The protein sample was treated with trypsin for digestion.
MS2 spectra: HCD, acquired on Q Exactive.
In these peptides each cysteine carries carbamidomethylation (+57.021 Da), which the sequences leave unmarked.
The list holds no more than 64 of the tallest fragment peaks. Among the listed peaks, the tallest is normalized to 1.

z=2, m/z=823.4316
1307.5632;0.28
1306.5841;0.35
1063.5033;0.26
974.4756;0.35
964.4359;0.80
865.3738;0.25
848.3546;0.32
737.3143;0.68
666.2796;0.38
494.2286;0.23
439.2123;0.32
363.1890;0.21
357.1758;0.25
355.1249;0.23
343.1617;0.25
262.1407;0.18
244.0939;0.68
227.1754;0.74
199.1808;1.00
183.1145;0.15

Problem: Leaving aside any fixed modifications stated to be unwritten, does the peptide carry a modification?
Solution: Nope.

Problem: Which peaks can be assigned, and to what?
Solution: 199.1808 is a2, 227.1754 is b2, 244.0939 is int(NE), 262.1407 is y2, 343.1617 is int(NEV), 357.1758 is int(LNE), 363.1890 is y3, 494.2286 is y4, 666.2796 is y6, 737.3143 is y7, 848.3546 is y8-NH3, 865.3738 is y8, 964.4359 is y9, 1063.5033 is y10, 1306.5841 is y12

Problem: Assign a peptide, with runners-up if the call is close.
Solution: ILLNEVVQAGDMTDK
Est. probability: 99%

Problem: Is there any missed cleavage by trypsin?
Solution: Zero.

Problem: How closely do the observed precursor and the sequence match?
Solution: The calculated m/z equals 823.4269; accordingly, the error equals +5.7 ppm.

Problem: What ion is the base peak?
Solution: That's a2 at m/z 199.1808, in other words the first 2 residues (IL), charge 1+, minus CO.